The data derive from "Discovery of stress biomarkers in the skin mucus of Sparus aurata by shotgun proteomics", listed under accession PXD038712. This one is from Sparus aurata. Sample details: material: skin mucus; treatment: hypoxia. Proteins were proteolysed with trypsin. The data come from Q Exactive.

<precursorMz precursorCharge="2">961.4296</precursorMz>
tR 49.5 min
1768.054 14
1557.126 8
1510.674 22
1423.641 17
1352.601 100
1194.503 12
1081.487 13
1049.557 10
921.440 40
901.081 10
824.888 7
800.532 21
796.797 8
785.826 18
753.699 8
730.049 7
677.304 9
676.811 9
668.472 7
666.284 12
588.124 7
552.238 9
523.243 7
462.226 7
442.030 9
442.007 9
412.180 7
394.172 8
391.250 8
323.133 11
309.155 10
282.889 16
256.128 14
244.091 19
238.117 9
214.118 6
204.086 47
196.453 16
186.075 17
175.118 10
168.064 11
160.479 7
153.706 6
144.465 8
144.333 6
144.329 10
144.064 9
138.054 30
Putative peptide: ENPASAPSSSASDAGSLSMR - probable
PTMs: none; Elemental formula: C75H124N24O33S; Theoretical neutral mass: 1920.8483 Da; Share of listed intensity explained: 36%; Bond coverage: 6 of 19; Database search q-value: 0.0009; Precursor neutral mass: 1920.845 Da
Assignments: y1+ (175.118), int PAS-H2O (238.117), b2+ (244.091), int PAS (256.128), b3-H2O+ (323.133), b4-H2O+ (394.172), b4+ (412.180), b6-H2O+ (552.238), y14++ (676.811), y11+ (1081.487), y14+ (1352.601), y15+ (1423.641), y16+ (1510.674)